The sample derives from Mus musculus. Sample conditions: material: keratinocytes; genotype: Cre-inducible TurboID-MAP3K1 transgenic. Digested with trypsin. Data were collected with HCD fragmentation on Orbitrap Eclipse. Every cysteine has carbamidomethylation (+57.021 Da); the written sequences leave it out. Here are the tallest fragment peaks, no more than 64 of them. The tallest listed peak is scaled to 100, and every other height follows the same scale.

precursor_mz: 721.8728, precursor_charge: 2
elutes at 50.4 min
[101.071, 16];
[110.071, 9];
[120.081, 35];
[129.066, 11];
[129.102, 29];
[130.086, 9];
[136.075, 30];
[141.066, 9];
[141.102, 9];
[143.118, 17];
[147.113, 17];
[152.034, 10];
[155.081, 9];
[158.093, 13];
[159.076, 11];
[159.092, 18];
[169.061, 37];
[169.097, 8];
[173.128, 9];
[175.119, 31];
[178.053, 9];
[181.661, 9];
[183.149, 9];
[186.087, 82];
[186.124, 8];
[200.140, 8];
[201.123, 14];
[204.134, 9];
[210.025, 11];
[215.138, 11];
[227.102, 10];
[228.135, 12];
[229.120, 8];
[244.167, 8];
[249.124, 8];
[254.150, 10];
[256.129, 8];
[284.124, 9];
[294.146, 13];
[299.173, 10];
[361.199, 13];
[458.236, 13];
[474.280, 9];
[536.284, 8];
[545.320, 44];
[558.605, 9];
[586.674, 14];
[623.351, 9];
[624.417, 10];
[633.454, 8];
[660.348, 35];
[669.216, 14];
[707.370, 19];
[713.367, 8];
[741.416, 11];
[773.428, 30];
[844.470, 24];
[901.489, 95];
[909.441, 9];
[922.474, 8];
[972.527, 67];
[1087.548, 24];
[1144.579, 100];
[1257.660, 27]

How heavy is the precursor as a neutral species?
Subtract 1.00728 from the m/z and multiply the result by 2: 1441.731 Da.

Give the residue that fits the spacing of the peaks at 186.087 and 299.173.
Difference 113.086, in line with leucine or isoleucine (L/I) (residue mass 113.084).

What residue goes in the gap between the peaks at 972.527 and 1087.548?
The gap comes to 115.021. The residue that fits is aspartate (D), residue mass 115.027.

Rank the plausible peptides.
GQLGDAGALDAIWR
Probability correct: 99%
Other contenders: nothing close

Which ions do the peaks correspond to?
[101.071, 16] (imm. Q);
[110.071, 9] (unknown);
[120.081, 35] (unknown);
[129.066, 11] (internal AG);
[129.102, 29] (unknown);
[130.086, 9] (unknown);
[136.075, 30] (unknown);
[141.066, 9] (unknown);
[141.102, 9] (unknown);
[143.118, 17] (unknown);
[147.113, 17] (unknown);
[152.034, 10] (unknown);
[155.081, 9] (unknown);
[158.093, 13] (a2+);
[159.076, 11] (unknown);
[159.092, 18] (imm. W);
[169.061, 37] (b2-NH3+);
[169.097, 8] (unknown);
[173.128, 9] (unknown);
[175.119, 31] (y1+);
[178.053, 9] (unknown);
[181.661, 9] (unknown);
[183.149, 9] (unknown);
[186.087, 82] (b2+);
[186.124, 8] (unknown);
[200.140, 8] (unknown);
[201.123, 14] (internal LD-CO);
[204.134, 9] (unknown);
[210.025, 11] (unknown);
[215.138, 11] (unknown);
[227.102, 10] (unknown);
[228.135, 12] (unknown);
[229.120, 8] (internal LD);
[244.167, 8] (unknown);
[249.124, 8] (unknown);
[254.150, 10] (unknown);
[256.129, 8] (unknown);
[284.124, 9] (unknown);
[294.146, 13] (unknown);
[299.173, 10] (b3+);
[361.199, 13] (y2+);
[458.236, 13] (unknown);
[474.280, 9] (y3+);
[536.284, 8] (unknown);
[545.320, 44] (y4+);
[558.605, 9] (unknown);
[586.674, 14] (unknown);
[623.351, 9] (unknown);
[624.417, 10] (unknown);
[633.454, 8] (unknown);
[660.348, 35] (y5+);
[669.216, 14] (unknown);
[707.370, 19] (unknown);
[713.367, 8] (p-NH3++);
[741.416, 11] (unknown);
[773.428, 30] (y6+);
[844.470, 24] (y7+);
[901.489, 95] (y8+);
[909.441, 9] (unknown);
[922.474, 8] (unknown);
[972.527, 67] (y9+);
[1087.548, 24] (y10+);
[1144.579, 100] (y11+);
[1257.660, 27] (y12+)

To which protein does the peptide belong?
Tyrosine-protein phosphatase non-receptor type 23 (Ptpn23, Q6PB44), residues 1239 to 1252.